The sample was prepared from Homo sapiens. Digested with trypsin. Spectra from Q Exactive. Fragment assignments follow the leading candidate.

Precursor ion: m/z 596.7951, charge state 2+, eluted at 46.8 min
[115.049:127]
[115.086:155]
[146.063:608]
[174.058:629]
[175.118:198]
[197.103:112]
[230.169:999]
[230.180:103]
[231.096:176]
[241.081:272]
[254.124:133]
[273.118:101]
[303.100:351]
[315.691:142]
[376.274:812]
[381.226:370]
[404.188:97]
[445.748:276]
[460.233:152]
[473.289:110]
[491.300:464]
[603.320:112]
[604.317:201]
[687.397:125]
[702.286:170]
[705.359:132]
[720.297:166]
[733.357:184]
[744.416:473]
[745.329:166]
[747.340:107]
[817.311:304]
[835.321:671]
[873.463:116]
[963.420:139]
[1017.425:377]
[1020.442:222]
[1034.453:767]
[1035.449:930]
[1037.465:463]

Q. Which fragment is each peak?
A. {"y1": 376.274, "y2": 491.300, "y5++": 381.226, "y6++": 445.748, "b1": 174.058, "b2": 303.100, "b6": 702.286, "b7": 817.311, "y2-H2O": 473.289, "y4-NH3": 687.397, "y5-NH3": 744.416, "y6-NH3": 873.463, "a1": 146.063, "cleaved tag": 230.169}

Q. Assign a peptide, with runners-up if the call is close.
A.
1) (ac)-MEEGGRDK(tmt) | 98%

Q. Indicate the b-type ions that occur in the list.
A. b1, b2, b6 and b7.

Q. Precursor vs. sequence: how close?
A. From the calculated m/z, 596.7951, an error of 0.0 ppm follows.

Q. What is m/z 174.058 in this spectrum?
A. The peak at m/z 174.058 is b1: the first residue (M), charge 1+.

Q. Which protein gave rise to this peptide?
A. 26S proteasome non-ATPase regulatory subunit 2 (PSMD2, Q13200), residues 1 to 8.